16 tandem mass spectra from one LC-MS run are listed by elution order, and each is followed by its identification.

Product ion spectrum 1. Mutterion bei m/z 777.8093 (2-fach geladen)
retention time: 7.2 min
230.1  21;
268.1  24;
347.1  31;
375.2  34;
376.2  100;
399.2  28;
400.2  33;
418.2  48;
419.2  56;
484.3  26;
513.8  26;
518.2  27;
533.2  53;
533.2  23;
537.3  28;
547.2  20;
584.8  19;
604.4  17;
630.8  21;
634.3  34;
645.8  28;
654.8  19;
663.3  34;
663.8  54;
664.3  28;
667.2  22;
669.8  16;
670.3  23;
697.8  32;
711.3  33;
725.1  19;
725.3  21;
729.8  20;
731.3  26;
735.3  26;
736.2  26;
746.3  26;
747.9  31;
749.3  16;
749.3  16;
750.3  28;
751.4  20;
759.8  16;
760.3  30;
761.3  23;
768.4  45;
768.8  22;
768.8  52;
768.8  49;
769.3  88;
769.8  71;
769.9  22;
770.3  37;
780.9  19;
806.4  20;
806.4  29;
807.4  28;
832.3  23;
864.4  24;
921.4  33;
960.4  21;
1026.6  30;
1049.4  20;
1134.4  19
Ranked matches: {"DNSTDTDSDDISNR": "99%"}
Annotation: 230.1 [b2], 376.2 [y3], 400.2 [b4-18], 418.2 [b4], 533.2 [b5], 604.4 [y5], 634.3 [b6], 663.3 [y12^2], 731.3 [b7-18], 749.3 [b7], 768.8 [precursor-18^2], 806.4 [y7], 921.4 [y8], 1049.4 [b10-17]

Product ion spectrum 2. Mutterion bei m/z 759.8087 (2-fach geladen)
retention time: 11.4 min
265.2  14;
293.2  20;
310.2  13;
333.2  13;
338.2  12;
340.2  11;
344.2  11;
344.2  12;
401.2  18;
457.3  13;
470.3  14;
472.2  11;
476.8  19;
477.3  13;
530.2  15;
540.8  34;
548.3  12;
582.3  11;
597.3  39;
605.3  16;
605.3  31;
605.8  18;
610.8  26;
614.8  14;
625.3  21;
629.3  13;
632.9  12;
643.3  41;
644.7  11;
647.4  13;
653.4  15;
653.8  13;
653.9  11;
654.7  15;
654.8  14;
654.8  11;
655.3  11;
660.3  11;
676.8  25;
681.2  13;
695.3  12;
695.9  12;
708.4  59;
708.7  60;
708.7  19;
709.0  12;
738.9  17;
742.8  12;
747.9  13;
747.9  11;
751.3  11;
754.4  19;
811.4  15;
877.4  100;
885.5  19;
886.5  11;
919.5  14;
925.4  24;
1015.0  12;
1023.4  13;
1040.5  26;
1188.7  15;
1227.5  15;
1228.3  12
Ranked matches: {"EYWDNNDSANYK": "99%"}
Annotation: 265.2 [a2], 293.2 [b2], 310.2 [y2], 477.3 [y4-18], 582.3 [y5], 695.3 [y11^2], 708.4 [b5], 811.4 [y7], 919.5 [b7-18], 925.4 [y8], 1023.4 [y9-17], 1040.5 [y9]

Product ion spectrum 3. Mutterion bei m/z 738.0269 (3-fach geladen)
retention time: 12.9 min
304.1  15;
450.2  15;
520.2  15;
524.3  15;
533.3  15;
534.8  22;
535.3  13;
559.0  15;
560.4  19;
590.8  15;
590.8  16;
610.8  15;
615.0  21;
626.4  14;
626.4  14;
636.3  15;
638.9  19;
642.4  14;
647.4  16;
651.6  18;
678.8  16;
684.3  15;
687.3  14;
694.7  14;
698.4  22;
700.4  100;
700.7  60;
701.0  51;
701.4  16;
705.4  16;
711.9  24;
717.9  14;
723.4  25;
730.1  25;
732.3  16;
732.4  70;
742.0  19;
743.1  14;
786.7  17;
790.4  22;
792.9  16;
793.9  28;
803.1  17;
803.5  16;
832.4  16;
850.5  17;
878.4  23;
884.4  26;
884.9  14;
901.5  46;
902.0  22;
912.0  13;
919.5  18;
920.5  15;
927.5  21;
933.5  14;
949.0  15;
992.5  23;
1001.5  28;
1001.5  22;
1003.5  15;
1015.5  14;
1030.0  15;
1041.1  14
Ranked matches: {"LPSNTISSENHLEEGSALADK": "90%"}
Annotation: 590.8 [b11^2], 626.4 [b6], 642.4 [y12^2], 647.4 [b12^2], 700.4 [y20^3], 711.9 [b13^2], 732.4 [precursor-18^3], 790.4 [y8], 793.9 [y15^2], 850.5 [y16^2], 919.5 [y9], 1001.5 [y19^2]

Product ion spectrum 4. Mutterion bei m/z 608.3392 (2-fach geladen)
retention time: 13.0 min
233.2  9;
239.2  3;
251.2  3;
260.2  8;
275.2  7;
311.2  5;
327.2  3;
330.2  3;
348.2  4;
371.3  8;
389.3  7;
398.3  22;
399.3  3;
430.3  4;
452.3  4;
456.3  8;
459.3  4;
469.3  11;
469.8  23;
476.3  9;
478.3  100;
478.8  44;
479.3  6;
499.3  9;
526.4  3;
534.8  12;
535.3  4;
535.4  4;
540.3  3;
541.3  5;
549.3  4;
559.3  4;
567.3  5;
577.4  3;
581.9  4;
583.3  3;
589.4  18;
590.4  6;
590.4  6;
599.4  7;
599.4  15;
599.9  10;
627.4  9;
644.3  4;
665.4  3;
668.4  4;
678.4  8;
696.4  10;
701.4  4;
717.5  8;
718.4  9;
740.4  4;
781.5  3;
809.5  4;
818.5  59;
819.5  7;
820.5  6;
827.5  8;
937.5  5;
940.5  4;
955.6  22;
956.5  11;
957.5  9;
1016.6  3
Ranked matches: {"FIHTQLSEIK": "99%"}
Annotation: 233.2 [a2], 260.2 [y2], 371.3 [y3-18], 389.3 [y3], 398.3 [b3], 399.3 [b3 13C], 459.3 [y4-17], 469.3 [y8-18^2], 476.3 [y4], 478.3 [y8^2], 499.3 [b4], 534.8 [y9^2], 589.4 [y5], 590.4 [y5 13C], 627.4 [b5], 717.5 [y6], 740.4 [b6], 809.5 [b7-18], 818.5 [y7], 819.5 [y7 13C], 827.5 [b7], 937.5 [y8-18], 955.6 [y8], 956.5 [b8]

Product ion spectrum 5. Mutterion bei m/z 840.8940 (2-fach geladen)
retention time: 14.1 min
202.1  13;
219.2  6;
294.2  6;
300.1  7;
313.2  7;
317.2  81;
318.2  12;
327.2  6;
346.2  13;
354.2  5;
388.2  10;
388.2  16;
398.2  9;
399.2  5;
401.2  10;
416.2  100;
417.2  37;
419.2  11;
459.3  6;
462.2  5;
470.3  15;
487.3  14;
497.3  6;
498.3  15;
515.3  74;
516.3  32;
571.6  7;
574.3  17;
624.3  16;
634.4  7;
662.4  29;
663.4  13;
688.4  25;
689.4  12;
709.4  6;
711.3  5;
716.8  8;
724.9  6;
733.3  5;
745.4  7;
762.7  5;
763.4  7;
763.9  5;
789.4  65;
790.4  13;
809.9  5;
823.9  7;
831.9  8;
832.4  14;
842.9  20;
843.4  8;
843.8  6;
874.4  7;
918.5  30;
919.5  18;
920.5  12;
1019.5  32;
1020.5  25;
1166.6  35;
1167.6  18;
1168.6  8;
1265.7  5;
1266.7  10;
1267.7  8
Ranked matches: {"NSDVVFTETNDINGR": "99%"}
Annotation: 202.1 [b2], 300.1 [b3-17], 317.2 [b3], 346.2 [y3], 388.2 [a4], 398.2 [b4-18], 416.2 [b4], 417.2 [b4 13C], 459.3 [y4], 487.3 [a5], 497.3 [b5-18], 498.3 [b5-17], 515.3 [b5], 516.3 [b5 13C], 574.3 [y5], 624.3 [y11-18^2], 634.4 [a6], 662.4 [b6], 663.4 [b6 13C], 688.4 [y6], 689.4 [y6 13C], 745.4 [b7-18], 763.4 [b7], 789.4 [y7], 790.4 [y7 13C], 831.9 [precursor-18^2], 874.4 [b8-18], 918.5 [y8], 919.5 [y8 13C], 1019.5 [y9], 1020.5 [y9 13C], 1166.6 [y10], 1167.6 [y10 13C], 1265.7 [y11]

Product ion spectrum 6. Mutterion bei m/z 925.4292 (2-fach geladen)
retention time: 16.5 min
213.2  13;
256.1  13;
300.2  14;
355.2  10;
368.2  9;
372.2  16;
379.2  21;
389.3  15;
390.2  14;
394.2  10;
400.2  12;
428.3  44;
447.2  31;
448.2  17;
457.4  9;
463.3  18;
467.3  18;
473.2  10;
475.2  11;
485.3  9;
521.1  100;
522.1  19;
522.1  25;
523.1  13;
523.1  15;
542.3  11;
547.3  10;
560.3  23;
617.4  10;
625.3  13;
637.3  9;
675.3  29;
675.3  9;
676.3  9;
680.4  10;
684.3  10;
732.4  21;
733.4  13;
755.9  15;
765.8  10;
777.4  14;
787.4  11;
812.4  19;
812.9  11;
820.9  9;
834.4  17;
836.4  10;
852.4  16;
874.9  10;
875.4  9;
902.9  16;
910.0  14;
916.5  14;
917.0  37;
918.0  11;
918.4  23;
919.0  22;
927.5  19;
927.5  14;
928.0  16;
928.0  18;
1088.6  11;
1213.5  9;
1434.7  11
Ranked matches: {"TSEEIDSLNEDVEEIK": "99%"}
Annotation: 300.2 [b3-18], 372.2 [y3-17], 389.3 [y3], 447.2 [b4], 542.3 [b5-18], 560.3 [b5], 617.4 [y5], 675.3 [b6], 732.4 [y6], 733.4 [y6 13C], 874.9 [y15^2], 875.4 [b8], 916.5 [precursor-18^2], 1088.6 [y9]

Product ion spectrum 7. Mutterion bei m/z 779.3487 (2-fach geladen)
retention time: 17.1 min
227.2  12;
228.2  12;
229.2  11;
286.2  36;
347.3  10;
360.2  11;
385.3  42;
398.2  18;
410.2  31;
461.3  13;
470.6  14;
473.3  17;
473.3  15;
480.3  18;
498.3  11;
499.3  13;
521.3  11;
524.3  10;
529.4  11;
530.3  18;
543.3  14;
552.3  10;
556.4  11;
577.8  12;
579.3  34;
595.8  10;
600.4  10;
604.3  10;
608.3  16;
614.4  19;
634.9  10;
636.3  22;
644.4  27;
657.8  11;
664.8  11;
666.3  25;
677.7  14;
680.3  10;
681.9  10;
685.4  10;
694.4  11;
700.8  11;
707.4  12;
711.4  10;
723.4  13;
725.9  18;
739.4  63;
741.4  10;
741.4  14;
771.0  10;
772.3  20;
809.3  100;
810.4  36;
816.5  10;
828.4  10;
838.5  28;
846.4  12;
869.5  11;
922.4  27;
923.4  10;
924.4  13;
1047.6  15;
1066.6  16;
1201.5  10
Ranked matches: {"IIMDYIETEC(cam)DR": "99%"}
Annotation: 227.2 [b2], 473.3 [b4], 543.3 [y8^2], 579.3 [y4], 608.3 [a5], 636.3 [b5], 666.3 [y10^2], 680.3 [y5], 809.3 [y6], 810.4 [y6 13C], 922.4 [y7], 923.4 [y7 13C]

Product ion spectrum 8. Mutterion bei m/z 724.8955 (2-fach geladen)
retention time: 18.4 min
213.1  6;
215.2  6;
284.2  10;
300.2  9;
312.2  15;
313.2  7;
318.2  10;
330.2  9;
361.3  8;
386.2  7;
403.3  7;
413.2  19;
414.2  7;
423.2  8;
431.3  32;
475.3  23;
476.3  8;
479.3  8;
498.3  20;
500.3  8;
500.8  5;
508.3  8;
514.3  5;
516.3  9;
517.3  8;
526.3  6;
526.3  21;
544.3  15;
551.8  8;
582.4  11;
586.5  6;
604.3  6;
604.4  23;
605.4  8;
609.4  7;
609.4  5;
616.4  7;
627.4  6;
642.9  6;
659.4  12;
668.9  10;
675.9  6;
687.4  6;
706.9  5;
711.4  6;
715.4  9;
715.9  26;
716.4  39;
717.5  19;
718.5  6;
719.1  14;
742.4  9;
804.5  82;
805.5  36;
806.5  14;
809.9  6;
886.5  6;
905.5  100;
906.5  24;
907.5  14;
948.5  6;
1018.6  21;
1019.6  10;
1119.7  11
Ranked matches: {"LSETLTSLENTIK": "99%"}
Annotation: 312.2 [b3-18], 330.2 [b3], 361.3 [y3], 403.3 [a4], 413.2 [b4-18], 431.3 [b4], 475.3 [y4], 476.3 [y4 13C], 500.8 [y9-18^2], 516.3 [a5], 526.3 [b5-18], 544.3 [b5], 604.4 [y5], 605.4 [y5 13C], 627.4 [b6-18], 659.4 [y12-18^2], 715.9 [precursor-18^2], 717.5 [y6], 718.5 [y6 13C], 804.5 [y7], 805.5 [y7 13C], 905.5 [y8], 906.5 [y8 13C], 1018.6 [y9], 1019.6 [y9 13C], 1119.7 [y10]

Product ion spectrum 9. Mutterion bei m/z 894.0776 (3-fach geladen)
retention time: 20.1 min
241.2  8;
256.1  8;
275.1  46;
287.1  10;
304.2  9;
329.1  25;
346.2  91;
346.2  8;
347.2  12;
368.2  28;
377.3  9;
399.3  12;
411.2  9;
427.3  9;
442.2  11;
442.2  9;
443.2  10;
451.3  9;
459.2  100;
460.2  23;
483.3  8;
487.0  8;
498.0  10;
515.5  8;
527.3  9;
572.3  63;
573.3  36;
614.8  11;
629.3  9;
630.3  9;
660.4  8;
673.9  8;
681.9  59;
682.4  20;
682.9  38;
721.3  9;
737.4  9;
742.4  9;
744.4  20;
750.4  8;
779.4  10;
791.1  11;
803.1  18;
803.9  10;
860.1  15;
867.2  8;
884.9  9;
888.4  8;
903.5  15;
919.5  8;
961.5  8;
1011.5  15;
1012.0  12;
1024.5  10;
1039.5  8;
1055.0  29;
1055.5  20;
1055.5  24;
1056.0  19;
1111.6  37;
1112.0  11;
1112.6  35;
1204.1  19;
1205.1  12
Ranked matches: {"NC(cam)AILSTDISSEAYSAMEGTEFRK": "90%"}
Annotation: 275.1 [b2], 329.1 [b3-17], 346.2 [b3], 442.2 [b4-17], 459.2 [b4], 460.2 [b4 13C], 572.3 [b5], 681.9 [b13^2], 737.4 [y6], 742.4 [b7-18], 779.4 [y21^3], 803.1 [y22^3 or y14^2], 888.4 [precursor-18^3], 903.5 [y16^2], 1011.5 [y18^2], 1055.0 [y19^2], 1111.6 [y20^2]

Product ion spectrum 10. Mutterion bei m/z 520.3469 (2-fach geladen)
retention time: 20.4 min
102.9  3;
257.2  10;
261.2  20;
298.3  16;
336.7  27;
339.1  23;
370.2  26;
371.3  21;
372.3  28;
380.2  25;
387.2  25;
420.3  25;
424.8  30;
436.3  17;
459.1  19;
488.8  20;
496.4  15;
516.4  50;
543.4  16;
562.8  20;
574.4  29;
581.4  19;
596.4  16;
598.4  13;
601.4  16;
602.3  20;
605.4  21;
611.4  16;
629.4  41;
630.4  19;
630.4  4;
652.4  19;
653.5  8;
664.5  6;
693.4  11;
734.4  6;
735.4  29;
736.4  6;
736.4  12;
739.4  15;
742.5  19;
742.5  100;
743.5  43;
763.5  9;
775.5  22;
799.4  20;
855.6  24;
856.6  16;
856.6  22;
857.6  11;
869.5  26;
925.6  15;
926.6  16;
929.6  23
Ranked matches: {"LAILLQQLK": "90%"}
Annotation: 298.3 [b3], 370.2 [y3-18], 516.4 [y4], 629.4 [y5], 630.4 [y5 13C], 652.4 [b6], 653.5 [b6 13C], 742.5 [y6], 743.5 [y6 13C], 763.5 [b7-17], 855.6 [y7], 856.6 [y7 13C], 926.6 [y8]

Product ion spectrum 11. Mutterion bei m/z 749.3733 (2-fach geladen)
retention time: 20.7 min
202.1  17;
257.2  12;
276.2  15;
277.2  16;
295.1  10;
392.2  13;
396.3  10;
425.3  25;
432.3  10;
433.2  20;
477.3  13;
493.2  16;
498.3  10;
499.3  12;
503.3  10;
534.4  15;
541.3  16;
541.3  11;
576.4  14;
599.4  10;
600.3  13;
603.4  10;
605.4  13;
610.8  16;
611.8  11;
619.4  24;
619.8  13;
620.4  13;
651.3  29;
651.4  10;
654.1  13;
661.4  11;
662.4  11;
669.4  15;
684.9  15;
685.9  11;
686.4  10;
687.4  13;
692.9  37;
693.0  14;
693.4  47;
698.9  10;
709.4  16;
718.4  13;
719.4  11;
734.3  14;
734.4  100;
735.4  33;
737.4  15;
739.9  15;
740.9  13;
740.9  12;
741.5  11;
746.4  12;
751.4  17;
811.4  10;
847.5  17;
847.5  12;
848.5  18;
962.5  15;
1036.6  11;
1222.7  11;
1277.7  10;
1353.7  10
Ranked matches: {"IM(ox)FQDIGC(cam)SLGLK": "90%"}
Annotation: 499.3 [y5-18], 619.4 [y11^2], 651.3 [b5], 692.9 [y12^2], 734.4 [y7], 735.4 [y7 13C], 746.4 [b6-18], 847.5 [y8], 962.5 [y9]

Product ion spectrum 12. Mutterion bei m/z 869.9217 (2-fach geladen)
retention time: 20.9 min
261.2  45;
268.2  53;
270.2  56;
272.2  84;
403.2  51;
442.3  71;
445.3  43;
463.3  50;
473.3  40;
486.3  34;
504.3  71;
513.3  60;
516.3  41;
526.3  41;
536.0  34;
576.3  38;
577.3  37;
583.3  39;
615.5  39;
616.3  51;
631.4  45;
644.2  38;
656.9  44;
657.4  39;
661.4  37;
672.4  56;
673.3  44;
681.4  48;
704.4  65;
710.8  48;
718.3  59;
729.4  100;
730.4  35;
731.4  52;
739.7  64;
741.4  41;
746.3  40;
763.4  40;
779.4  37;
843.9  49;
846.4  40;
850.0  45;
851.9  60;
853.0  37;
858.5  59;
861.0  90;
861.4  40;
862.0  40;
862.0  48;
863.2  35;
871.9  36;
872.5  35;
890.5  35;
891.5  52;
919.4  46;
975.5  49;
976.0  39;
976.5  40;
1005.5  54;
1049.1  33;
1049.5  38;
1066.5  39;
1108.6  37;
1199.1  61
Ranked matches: {"QLFDETFEVNLGGNR": "90%"}
Annotation: 403.2 [y4], 486.3 [b4-18], 504.3 [b4], 516.3 [y5], 616.3 [b5-17], 729.4 [y7], 730.4 [y7 13C], 858.5 [y8], 861.0 [precursor-18^2], 1005.5 [y9]

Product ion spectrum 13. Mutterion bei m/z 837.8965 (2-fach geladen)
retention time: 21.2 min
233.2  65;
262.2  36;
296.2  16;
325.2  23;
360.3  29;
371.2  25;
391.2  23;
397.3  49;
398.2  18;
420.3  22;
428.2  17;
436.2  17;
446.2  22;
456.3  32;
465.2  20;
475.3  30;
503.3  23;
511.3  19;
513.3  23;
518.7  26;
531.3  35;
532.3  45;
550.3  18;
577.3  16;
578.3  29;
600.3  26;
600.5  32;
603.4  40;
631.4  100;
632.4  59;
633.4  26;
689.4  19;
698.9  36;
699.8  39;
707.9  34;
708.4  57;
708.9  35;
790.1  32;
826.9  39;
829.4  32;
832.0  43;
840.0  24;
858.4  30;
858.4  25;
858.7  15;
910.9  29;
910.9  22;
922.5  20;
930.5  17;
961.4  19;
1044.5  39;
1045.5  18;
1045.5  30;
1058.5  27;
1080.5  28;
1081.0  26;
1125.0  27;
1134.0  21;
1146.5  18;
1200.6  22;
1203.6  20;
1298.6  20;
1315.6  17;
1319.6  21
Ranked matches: {"FIVDGVWC(cam)VSDSYK": "99%"}
Annotation: 233.2 [a2], 360.3 [b3], 397.3 [y3], 398.2 [y3 13C], 475.3 [b4], 532.3 [b5], 603.4 [a6], 631.4 [b6], 707.9 [y12^2], 858.4 [y7], 1044.5 [y8], 1045.5 [y8 13C], 1058.5 [b9-18], 1200.6 [y10], 1298.6 [y11-17], 1315.6 [y11]

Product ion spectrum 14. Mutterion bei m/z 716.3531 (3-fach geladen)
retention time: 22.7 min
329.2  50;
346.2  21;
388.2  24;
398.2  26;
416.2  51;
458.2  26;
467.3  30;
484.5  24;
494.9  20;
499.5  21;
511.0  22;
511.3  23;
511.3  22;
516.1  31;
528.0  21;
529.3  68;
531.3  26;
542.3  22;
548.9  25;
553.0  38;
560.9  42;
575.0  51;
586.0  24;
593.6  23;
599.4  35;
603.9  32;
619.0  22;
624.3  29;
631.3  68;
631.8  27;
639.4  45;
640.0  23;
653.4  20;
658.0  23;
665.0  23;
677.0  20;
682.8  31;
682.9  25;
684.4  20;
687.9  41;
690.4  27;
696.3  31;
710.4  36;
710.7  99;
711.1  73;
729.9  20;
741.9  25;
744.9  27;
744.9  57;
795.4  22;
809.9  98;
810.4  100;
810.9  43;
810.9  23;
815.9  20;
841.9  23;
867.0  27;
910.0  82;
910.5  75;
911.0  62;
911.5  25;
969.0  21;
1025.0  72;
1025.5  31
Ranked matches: {"VDNSIMLLISHMDQSSASAK": "90%"}
Annotation: 329.2 [b3], 398.2 [b4-18], 416.2 [b4], 511.3 [b5-18], 529.3 [b5], 531.3 [y10^2], 575.0 [y11^2], 631.3 [y12^2], 687.9 [y13^2], 710.7 [precursor-18^3], 744.9 [y14^2], 809.9 [y15^2], 910.0 [y17^2]

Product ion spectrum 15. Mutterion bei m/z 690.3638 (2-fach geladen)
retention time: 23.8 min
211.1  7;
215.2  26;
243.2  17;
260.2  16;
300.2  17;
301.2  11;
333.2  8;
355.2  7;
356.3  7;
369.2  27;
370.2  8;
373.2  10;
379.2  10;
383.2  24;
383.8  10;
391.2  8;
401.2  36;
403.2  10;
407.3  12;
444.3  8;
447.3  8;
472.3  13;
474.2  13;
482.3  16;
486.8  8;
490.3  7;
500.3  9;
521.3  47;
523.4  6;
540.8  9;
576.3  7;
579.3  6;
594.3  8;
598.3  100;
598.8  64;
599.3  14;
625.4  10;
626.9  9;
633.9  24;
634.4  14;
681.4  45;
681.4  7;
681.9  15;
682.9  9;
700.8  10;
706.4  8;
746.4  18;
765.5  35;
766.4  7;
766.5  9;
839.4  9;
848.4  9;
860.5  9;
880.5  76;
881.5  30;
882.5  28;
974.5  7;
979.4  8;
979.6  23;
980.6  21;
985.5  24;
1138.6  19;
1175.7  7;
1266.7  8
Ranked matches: {"LEGTVDMLNFLK": "99%"}
Annotation: 215.2 [a2], 243.2 [b2], 260.2 [y2], 300.2 [b3], 373.2 [a4], 383.2 [b4-18], 401.2 [b4], 407.3 [y3], 472.3 [a5], 482.3 [b5-18], 490.3 [y8^2], 500.3 [b5], 521.3 [y4], 540.8 [y9^2], 633.9 [y11^2], 634.4 [y5], 681.4 [precursor-18^2], 746.4 [b7], 765.5 [y6], 766.4 [y6 13C], 880.5 [y7], 881.5 [y7 13C], 979.6 [y8], 1266.7 [y11]

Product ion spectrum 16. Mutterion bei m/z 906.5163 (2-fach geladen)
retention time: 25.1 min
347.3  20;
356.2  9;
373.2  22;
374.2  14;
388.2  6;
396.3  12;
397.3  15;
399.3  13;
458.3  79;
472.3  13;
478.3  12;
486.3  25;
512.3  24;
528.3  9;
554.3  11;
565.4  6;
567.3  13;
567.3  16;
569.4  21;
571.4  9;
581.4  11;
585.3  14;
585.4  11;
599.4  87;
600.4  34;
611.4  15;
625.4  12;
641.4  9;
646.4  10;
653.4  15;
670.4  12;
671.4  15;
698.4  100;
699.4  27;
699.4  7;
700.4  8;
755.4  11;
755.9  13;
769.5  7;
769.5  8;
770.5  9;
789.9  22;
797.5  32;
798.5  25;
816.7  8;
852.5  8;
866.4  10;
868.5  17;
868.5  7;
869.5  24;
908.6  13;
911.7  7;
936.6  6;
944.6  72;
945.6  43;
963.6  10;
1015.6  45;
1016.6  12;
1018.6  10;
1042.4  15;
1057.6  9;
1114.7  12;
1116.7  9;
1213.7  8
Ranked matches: {"WADILVVAPLTANTLSK": "90%"}
Annotation: 347.3 [y3], 373.2 [b3], 458.3 [a4], 486.3 [b4], 571.4 [a5], 581.4 [b5-18], 599.4 [b5], 600.4 [b5 13C], 670.4 [a6], 698.4 [b6], 699.4 [b6 13C], 769.5 [a7], 797.5 [b7], 868.5 [b8], 944.6 [y9], 945.6 [y9 13C], 1015.6 [y10], 1016.6 [y10 13C], 1114.7 [y11], 1213.7 [y12]

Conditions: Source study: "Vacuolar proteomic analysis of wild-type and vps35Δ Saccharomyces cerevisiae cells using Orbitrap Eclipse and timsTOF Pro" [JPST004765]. Sample origin: Saccharomyces cerevisiae. Label-free proteomics of vacuoles isolated from wild-type and vps35Δ (retromer-deficient) Saccharomyces cerevisiae BY4741 cells harvested at stationary phase. The aim is to identify retromer cargoes that accumulate on vacuoles when retromer fails and that promote vacuolar membrane curvature linked to lipid droplet degradation. Recorded for this sample: strain: BY4741; material: isolated vacuoles; genotype: vps35 deletion; time: stationary phase. Proteins were subjected to digestion with trypsin. Fragment tolerance: 0.5 m/z.